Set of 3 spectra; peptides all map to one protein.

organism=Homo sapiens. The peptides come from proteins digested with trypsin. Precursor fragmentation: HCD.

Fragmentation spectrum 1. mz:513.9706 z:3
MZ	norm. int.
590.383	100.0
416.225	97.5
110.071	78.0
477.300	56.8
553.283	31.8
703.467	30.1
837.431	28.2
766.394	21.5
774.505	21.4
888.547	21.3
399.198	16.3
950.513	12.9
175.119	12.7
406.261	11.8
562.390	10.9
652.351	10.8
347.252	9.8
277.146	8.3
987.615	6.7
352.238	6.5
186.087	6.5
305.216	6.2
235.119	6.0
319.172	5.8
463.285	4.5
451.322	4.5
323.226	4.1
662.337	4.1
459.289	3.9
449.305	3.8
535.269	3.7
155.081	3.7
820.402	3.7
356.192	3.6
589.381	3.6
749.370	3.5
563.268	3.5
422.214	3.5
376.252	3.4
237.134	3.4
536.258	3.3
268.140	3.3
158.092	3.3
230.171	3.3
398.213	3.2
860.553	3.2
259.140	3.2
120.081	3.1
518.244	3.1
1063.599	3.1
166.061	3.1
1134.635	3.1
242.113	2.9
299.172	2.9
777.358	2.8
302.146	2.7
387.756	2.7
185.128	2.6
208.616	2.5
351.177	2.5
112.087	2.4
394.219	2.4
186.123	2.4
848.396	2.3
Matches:
* (+304.21)-TAIIANVHPGSR [99%]
Labelled peaks:
mz,ion
110.071,imm(H)
112.087,imm(R-NH3)
155.081,int PG
158.092,y1-NH3
175.119,y1
185.128,int AI
186.087,int AN
208.616,y4^2+
235.119,int HP
237.134,int VH
242.113,int PGS
268.140,y5-H2O^2+
277.146,y5^2+
299.172,int IAN
302.146,y3-NH3
305.216,intact tag
319.172,y3
351.177,int NVH
398.213,y4-H2O
399.198,y4-NH3
406.261,b1
416.225,y4
422.214,int ANVH
449.305,a2
459.289,b2-H2O
477.300,b2
535.269,y5-H2O
536.258,y5-NH3
553.283,y5
562.390,a3
590.383,b3
652.351,y6
703.467,b4
749.370,y7-NH3
766.394,y7
774.505,b5
820.402,y8-NH3
837.431,y8
860.553,a6
888.547,b6
950.513,y9
987.615,b7
1063.599,y10
1134.635,y11

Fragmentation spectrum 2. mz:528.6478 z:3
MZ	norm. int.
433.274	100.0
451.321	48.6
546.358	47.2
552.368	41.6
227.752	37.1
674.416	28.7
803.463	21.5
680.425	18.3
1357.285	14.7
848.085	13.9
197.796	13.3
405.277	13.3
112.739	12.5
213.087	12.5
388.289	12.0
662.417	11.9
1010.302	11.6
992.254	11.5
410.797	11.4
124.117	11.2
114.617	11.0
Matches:
* (+304.21)-QLQETQTK(+304.21) [99%]
Labelled peaks:
mz,ion
405.277,a1
433.274,b1
451.321,y1
546.358,b2
552.368,y2
662.417,y3-H2O
674.416,b3
680.425,y3
803.463,b4

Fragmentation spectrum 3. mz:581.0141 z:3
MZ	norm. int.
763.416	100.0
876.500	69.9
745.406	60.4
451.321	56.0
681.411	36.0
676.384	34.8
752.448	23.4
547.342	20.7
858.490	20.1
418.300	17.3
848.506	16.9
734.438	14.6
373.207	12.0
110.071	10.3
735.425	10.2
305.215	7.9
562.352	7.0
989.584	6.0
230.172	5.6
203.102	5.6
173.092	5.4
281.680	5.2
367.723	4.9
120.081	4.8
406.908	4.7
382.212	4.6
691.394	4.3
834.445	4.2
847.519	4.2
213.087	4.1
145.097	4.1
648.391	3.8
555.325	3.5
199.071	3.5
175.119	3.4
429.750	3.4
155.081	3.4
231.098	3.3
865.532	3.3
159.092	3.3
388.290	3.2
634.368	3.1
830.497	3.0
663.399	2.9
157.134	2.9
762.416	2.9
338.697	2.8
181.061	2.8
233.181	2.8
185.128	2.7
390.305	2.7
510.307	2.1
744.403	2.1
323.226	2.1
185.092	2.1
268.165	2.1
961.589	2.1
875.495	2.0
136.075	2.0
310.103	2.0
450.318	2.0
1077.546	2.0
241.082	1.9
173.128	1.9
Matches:
* (+304.21)-LEESLLATEK(+304.21) [99%]
Labelled peaks:
mz,ion
145.097,int AT-CO
155.081,int AT-H2O
157.134,int LA-CO
173.092,int AT
185.128,int LA
203.102,int TE-CO
213.087,int TE-H2O
231.098,int TE
281.680,y2-H2O^2+
305.215,intact tag
367.723,y4-H2O^2+
390.305,a1
418.300,b1
451.321,y1
547.342,b2
562.352,y2-H2O
648.391,a3
663.399,y3-H2O
676.384,b3
681.411,y3
734.438,y4-H2O
735.425,y4-NH3
745.406,b4-H2O
752.448,y4
763.416,b4
847.519,y5-H2O
848.506,y5-NH3
858.490,b5-H2O
865.532,y5
876.500,b5
961.589,y6-NH3
989.584,b6

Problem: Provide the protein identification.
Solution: Kinesin-like protein KIF15 (KIF15, Q9NS87).

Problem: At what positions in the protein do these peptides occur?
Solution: TAIIANVHPGSR (334-345), QLQETQTK (785-792), LEESLLATEK (959-968).

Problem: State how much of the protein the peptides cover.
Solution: Out of 1388 residues, 30; that is 2%.